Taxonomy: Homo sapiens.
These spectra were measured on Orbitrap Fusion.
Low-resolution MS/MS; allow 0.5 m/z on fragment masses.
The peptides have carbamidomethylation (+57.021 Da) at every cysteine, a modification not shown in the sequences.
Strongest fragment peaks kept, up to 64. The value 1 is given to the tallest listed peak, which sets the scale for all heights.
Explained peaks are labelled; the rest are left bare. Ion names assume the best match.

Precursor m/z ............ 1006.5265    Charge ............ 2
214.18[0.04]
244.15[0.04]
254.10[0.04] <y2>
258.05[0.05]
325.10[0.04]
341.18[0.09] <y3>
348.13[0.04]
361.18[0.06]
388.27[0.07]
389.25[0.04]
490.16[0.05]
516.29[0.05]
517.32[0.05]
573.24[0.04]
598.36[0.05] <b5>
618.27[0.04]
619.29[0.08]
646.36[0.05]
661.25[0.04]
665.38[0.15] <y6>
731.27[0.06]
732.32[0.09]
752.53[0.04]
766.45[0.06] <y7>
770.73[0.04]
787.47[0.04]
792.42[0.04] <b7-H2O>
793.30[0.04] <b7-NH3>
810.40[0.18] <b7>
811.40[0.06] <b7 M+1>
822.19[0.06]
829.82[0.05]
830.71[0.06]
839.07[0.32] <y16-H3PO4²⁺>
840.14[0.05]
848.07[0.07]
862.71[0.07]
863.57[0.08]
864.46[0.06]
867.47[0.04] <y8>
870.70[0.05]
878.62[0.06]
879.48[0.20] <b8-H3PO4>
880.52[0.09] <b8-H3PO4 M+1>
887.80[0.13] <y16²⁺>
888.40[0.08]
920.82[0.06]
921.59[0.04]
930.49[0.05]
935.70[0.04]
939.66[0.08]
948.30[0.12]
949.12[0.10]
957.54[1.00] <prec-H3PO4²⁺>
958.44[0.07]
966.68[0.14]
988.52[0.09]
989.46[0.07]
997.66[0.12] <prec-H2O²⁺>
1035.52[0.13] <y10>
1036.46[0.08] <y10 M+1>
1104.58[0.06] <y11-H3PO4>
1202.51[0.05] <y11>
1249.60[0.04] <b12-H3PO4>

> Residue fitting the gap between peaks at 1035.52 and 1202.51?
The match is serine (S) with phosphorylation: gap 166.99, residue mass 167.00.

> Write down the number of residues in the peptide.
Its length is 18 residues.

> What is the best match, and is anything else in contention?
TK[Label:13C(6)15N(2)]PPR[Label:13C(6)15N(4)]PDS[Phospho]PATTPNISVK[Label:13C(6)15N(2)]
Probability correct: 99%
Runners-up: -

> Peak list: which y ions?
y2, y3, y6, y7, y8, y10, y11 and y16.

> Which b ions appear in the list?
b5 and b7.

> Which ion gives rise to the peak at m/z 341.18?
The peak at m/z 341.18 is y3: the last 3 residues (SVK), charge 1+.

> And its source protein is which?
ETS-related transcription factor Elf-1 (ELF1, P32519), residues 180 to 197.